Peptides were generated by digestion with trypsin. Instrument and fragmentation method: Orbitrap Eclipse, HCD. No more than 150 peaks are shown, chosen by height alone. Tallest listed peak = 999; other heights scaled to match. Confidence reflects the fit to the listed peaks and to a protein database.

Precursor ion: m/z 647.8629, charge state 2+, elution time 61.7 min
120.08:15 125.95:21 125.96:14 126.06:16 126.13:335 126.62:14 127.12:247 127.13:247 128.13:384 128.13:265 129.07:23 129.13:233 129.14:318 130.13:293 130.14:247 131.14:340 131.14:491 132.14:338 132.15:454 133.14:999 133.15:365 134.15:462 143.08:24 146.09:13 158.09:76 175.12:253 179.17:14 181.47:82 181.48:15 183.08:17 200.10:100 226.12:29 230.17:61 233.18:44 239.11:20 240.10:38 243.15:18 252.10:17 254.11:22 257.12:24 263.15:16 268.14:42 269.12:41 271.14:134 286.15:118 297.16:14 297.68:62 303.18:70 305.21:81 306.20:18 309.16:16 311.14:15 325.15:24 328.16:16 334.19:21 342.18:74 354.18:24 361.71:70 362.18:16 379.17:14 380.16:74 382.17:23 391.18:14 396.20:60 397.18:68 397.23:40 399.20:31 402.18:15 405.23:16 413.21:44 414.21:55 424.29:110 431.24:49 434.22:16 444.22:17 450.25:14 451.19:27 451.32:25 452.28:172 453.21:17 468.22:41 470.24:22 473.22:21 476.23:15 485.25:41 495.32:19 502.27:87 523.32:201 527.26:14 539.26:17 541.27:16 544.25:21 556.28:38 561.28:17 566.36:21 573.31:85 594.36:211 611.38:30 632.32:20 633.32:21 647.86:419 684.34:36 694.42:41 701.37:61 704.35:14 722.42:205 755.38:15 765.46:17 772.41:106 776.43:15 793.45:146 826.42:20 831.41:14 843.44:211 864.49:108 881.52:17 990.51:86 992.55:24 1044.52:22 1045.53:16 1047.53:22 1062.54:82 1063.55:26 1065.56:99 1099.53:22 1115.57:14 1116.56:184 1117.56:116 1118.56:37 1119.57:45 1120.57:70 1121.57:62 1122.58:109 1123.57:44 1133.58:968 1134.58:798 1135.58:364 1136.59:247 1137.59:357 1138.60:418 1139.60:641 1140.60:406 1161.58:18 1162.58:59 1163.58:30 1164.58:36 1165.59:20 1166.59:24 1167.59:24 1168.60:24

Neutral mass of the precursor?
(m/z − 1.00728) × 2 = 1293.711 Da.

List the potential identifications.
(+304.21)-FAAQAAQQR
Probability: 99%

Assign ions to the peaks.
175.12 is y1, 303.18 is y2, 431.24 is y3, 502.27 is y4, 573.31 is y5, 701.37 is y6, 772.41 is y7, 843.44 is y8, 452.28 is b1, 523.32 is b2, 594.36 is b3, 722.42 is b4, 793.45 is b5, 864.49 is b6, 992.55 is b7, 158.09 is y1-NH3, 286.15 is y2-NH3, 414.21 is y3-NH3, 485.25 is y4-NH3, 556.28 is y5-NH3, 684.34 is y6-NH3, 755.38 is y7-NH3, 826.42 is y8-NH3, 776.43 is b5-NH3, 424.29 is a1, 495.32 is a2, 566.36 is a3, 694.42 is a4, 765.46 is a5, 647.86 is parent 2+, 271.14 is internal AAQ, 328.16 is internal AQQ, 342.18 is internal AAQA, 399.20 is internal QAAQ, 120.08 is F immonium, 305.21 is whole tag, 126.13 is tag reporter, 127.12 is tag reporter, 127.13 is tag reporter, 128.13 is tag reporter, 128.13 is tag reporter, 129.13 is tag reporter, 129.14 is tag reporter, 130.13 is tag reporter, 130.14 is tag reporter, 131.14 is tag reporter, 131.14 is tag reporter, 132.14 is tag reporter, 132.15 is tag reporter, 133.14 is tag reporter, 133.15 is tag reporter, 134.15 is tag reporter